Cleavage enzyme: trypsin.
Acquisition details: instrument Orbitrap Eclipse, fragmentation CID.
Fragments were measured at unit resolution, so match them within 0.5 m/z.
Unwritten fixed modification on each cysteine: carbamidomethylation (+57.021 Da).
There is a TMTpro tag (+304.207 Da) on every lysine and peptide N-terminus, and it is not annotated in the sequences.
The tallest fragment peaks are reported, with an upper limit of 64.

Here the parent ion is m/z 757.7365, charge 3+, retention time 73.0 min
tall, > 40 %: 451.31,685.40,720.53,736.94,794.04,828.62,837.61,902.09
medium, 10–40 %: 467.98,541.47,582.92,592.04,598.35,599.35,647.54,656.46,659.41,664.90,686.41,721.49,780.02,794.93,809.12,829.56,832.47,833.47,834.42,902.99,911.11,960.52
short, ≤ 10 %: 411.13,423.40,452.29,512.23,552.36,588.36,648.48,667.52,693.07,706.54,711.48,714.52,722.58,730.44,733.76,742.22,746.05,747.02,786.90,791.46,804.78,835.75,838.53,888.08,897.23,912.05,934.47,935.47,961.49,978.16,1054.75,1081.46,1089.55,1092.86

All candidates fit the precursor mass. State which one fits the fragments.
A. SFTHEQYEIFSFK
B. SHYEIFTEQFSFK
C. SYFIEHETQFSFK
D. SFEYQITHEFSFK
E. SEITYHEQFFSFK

Result: B, SHYEIFTEQFSFK. Matched b and y ions stand at 9 for A, 17 for B, 12 for C, 10 for D and 9 for E.

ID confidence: 0.99
Peak identities: 451.31 -> y1+; 452.29 -> y1+ isotope; 467.98 -> b5++; 541.47 -> b6++; 582.92 -> b7-H2O++; 592.04 -> b7++; 598.35 -> y2+; 599.35 -> y2+ isotope; 647.54 -> b8-H2O++; 656.46 -> b8++; 685.40 -> y3+; 686.41 -> y3+ isotope; 720.53 -> b9++; 794.04 -> b10++; 828.62 -> b11-H2O++; 832.47 -> y4+; 833.47 -> y4+ isotope; 837.61 -> b11++; 902.09 -> b12-H2O++; 911.11 -> b12++; 934.47 -> b5+; 935.47 -> b5+ isotope; 960.52 -> y5+; 961.49 -> y5+ isotope; 1081.46 -> b6+; 1089.55 -> y6+